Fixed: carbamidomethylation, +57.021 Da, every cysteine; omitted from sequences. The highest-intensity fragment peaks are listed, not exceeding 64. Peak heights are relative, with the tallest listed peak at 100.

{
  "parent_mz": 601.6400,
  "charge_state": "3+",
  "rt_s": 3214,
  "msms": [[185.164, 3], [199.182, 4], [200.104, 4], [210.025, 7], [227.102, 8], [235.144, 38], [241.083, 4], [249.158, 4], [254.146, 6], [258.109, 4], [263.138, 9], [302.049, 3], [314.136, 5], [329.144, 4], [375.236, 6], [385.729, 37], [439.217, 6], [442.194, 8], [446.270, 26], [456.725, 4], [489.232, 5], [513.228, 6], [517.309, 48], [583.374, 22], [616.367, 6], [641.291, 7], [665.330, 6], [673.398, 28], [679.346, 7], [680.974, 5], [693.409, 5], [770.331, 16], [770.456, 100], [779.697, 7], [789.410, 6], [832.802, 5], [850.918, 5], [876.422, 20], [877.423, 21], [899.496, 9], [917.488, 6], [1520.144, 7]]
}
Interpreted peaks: 200.10 [int. QA], 227.10 [int. PE], 235.14 [a2], 258.11 [int. QE], 263.14 [b2], 314.14 [int. PES], 329.14 [int. AQE], 375.24 [y3], 385.73 [y8++], 442.19 [int. PESQ], 446.27 [y4], 489.23 [b4], 513.23 [int. PESQA], 517.31 [y5], 616.37 [y6], 641.29 [int. PESQAQ], 673.40 [y7], 770.46 [y8], 899.50 [y9]
Candidate: VYPESQAQEPGVAASLR picked at isotope +1 (probable)
Theoretical neutral mass: 1800.9006 Da
Share of listed intensity explained: 67%
Bond coverage: 9 of 16
Taxon: Homo sapiens
Residues the ladder does not order: V1-Y2, P3-E4, S5-Q8, S15-R17

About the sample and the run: In terms of species, the sample is from Homo sapiens. Sample conditions: material: cerebrospinal fluid microvesicles. The proteins underwent trypsin digestion. Fragmentation method: HCD.